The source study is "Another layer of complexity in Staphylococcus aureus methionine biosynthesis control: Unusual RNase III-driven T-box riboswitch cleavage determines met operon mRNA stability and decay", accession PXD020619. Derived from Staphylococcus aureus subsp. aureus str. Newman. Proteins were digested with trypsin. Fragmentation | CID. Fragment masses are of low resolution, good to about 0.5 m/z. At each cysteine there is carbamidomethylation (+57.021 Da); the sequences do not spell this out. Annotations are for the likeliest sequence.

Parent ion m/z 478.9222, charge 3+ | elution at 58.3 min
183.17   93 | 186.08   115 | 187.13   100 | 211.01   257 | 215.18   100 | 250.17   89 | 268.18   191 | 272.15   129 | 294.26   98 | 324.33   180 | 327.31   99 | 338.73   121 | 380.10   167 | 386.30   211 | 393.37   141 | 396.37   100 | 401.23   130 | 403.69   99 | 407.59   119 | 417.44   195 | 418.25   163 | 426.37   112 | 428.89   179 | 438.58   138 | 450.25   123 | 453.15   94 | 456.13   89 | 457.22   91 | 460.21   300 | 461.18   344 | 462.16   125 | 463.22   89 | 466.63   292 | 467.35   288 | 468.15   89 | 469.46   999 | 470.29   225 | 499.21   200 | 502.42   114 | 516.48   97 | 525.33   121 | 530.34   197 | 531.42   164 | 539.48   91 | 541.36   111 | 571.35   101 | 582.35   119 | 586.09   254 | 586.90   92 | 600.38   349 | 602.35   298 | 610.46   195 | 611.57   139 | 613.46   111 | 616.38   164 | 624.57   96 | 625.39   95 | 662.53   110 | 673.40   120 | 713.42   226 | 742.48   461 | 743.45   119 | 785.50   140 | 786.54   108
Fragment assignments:
| m/z | ion |
|---|---|
| 186.08 | b2 |
| 272.15 | y2 |
| 386.30 | y3 |
| 499.21 | y4 |
| 525.33 | b9++ |
| 541.36 | b5 |
| 582.35 | b10++ or y5-H2O |
| 600.38 | y5 |
Leading candidate: GKLNQYMTLNPR (confident)
Calculated mass: 1433.7449 Da; Precursor error: -0.1 ppm; Source protein: Citrate synthase (citZ, A0A0H3K8Z0); Neutral mass: 1433.745 Da; Order not fixed by the main ion series: G1-K2, L3-Q5, Y6-M7, P11-R12